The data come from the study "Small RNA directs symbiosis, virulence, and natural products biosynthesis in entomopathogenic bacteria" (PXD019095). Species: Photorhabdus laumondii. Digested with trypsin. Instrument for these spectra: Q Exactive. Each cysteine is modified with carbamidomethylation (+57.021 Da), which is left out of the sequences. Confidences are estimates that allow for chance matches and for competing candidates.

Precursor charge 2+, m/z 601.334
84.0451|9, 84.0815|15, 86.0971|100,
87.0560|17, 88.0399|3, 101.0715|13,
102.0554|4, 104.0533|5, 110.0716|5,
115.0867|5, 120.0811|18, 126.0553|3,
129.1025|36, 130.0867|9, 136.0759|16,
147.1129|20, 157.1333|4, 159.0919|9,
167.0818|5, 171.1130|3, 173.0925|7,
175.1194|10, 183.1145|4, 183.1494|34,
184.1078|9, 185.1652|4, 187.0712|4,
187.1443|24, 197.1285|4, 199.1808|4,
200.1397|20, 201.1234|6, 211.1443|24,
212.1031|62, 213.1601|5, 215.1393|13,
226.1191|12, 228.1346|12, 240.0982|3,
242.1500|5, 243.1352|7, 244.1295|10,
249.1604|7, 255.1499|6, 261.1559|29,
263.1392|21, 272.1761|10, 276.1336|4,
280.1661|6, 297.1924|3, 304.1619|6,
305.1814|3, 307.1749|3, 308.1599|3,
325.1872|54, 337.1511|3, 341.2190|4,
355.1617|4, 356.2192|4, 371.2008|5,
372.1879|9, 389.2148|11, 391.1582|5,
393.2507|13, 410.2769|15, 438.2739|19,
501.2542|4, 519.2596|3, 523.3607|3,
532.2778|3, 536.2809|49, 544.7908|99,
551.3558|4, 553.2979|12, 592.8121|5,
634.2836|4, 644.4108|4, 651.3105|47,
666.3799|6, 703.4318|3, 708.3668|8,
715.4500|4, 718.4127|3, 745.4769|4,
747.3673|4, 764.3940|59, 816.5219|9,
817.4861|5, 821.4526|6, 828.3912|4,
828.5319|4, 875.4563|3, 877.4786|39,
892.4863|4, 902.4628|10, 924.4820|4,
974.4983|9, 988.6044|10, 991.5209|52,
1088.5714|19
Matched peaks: Imm-Q-NH3 = 84.0451, Imm-K-NH3 = 84.0815, Imm-L/I = 86.0971, Imm-N = 87.0560, Imm-D = 88.0399, Imm-Q = 101.0715, Imm-F = 120.0811, y1-H2O = 129.1025, y1-NH3 = 130.0867, y1 = 147.1129, a2 = 183.1494, int. PN-CO = 184.1078, int. NL-CO = 200.1397, b2 = 211.1443, int. PN = 212.1031, int. NL = 228.1346, y2-NH3 = 244.1295, y2 = 261.1559, int. FQ = 276.1336, a3 = 297.1924, b3-H2O = 307.1749, b3-NH3 = 308.1599, b3 = 325.1872, int. NLL = 341.2190, y3-H2O = 371.2008, y3-NH3 = 372.1879, y3 = 389.2148, int. DFQ = 391.1582, a4 = 410.2769, b4 = 438.2739, y4-NH3 = 519.2596, a5 = 523.3607, y4 = 536.2809, y9^2 = 544.7908, b5 = 551.3558, int. PNLLD = 553.2979, y5-NH3 = 634.2836, y5 = 651.3105, b6 = 666.3799, y6-NH3 = 747.3673, y6 = 764.3940, y7 = 877.4786, b8-NH3 = 924.4820, y8-NH3 = 974.4983, y8 = 991.5209, y9 = 1088.5714
Matches:
#1 LPNLLDFQNK (confident)
Mods: none | Chemical formula: C55H88N14O16 | Calculated mass: 1200.6503 Da | Backbone bonds with an ion: 9 of 9 | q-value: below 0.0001 | Residues the ladder does not order: none
Further peaks fit a co-eluting peptide: EAAIQVSNVAIFNAATGK/3 at m/z 601.99, with y3 = 305.1814, y7 = 708.3668, y8 = 821.4526, y9 = 892.4863